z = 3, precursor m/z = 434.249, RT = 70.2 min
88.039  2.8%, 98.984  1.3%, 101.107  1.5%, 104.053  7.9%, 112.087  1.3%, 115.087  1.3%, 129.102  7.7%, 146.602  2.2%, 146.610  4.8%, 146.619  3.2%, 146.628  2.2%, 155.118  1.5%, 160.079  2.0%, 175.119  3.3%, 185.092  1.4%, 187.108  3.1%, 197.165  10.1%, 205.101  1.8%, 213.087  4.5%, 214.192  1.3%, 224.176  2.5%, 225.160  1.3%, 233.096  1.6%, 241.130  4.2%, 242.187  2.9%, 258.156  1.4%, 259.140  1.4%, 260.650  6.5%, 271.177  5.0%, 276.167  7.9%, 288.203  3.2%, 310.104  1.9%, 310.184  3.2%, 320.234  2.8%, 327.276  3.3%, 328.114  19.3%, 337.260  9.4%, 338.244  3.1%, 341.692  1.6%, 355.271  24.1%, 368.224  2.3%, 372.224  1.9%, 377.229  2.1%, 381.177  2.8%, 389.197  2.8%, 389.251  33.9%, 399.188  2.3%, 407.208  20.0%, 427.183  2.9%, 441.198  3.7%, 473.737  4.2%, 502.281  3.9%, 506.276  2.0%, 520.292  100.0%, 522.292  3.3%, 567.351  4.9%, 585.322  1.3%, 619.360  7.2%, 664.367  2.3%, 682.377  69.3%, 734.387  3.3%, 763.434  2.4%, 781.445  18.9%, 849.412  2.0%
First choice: KLIPDDVMTRL
Probability: 0.99
Modifications: none; Formula: C57H101N15O17S; Calculated monoisotopic mass: 1299.7221 Da; Backbone bonds with an ion: 9 of 10; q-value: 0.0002; Taxon: Homo sapiens; Order taken from the database: K1-L2
Marked peaks:
y2	288.20
y3	389.25
y4	520.29
y4++	260.65
y5	619.36
y5++	310.18
y6	734.39
y7	849.41
y8++	473.74
b2	242.19
b3	355.27
b5	567.35
b6	682.38
b6++	341.69
b7	781.45
b10++	585.32
y2-NH3	271.18
y3-NH3	372.22
y4-H2O	502.28
b2-H2O	224.18
b2-NH3	225.16
b3-H2O	337.26
b3-NH3	338.24
b6-H2O	664.37
b7-H2O	763.43
a1	101.11
a2	214.19
a3	327.28
internal PD-CO	185.09
internal MT-CO	205.10
internal PD	213.09
internal MT	233.10
internal TR	258.16
internal PDD	328.11
internal MTR	389.20
internal PDDV	427.18
internal IPDD	441.20
D immonium	88.04
M immonium	104.05
R-NH3 immonium	112.09

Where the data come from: The biological material was derived from Homo sapiens. Conditions of this sample: run type: fraction series; strain: SK-N-MC expressing HLA-A*02:01; material: cells; health: Ewing sarcoma; treatment: interferon gamma; dose: 100 IU/mL; time: 24 h; extract: HLA class I peptides (bb7.2 immunoprecipitation); fraction: 5. Was there a digestion step? No, the peptides were measured without protease treatment. Precursors were fragmented using HCD; instrument: Orbitrap Fusion.